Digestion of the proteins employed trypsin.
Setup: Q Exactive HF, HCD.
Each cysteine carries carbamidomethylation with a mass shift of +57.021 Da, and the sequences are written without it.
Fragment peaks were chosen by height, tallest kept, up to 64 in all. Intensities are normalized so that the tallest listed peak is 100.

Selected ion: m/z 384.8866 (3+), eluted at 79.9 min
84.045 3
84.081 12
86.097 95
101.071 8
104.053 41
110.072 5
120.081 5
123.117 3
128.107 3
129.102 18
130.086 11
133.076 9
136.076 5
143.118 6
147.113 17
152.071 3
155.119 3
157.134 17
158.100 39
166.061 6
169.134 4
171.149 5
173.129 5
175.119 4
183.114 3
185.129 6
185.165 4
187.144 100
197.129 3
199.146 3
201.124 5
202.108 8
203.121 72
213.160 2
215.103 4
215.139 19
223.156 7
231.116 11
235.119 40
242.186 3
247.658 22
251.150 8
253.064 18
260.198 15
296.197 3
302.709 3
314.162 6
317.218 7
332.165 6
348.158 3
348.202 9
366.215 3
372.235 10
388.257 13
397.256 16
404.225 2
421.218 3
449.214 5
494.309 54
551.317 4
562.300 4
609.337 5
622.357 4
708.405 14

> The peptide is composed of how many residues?
10 residues.

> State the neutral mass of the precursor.
It comes to 1151.638 Da, via (m/z − 1.00728) × 3.

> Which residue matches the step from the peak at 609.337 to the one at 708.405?
The match is valine (V): gap 99.068, residue mass 99.068.

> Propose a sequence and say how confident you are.
#1 MVTIVDPHIK | 0.99

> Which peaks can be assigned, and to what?
84.08 (imm K-NH3), 86.10 (imm L/I), 104.05 (imm M), 110.07 (imm H), 129.10 (y1-H2O), 130.09 (y1-NH3), 147.11 (y1), 173.13 (int. VT-CO), 183.11 (int. VT-H2O), 185.17 (int. IV-CO), 187.14 (int. TI-CO), 197.13 (int. TI-H2O), 201.12 (int. VT), 203.12 (a2), 213.16 (int. IV), 215.10 (int. VD), 215.14 (int. TI), 223.16 (int. HI-CO), 231.12 (b2), 235.12 (int. PH), 242.19 (y2-H2O), 247.66 (y4²⁺), 251.15 (int. HI), 260.20 (y2), 332.17 (b3), 348.20 (int. PHI), 397.26 (y3), 449.21 (int. VDPH), 494.31 (y4), 609.34 (y5), 708.41 (y6)

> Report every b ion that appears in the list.
b2 and b3.

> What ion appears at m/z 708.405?
The peak at m/z 708.405 is assigned to y6, which represents the last 6 residues (VDPHIK), charge 1+.

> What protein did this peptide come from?
Glucosidase II subunit alpha (aagr-3, Q20239, Caenorhabditis elegans), residues 437 to 446.

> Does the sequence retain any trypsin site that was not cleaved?
None.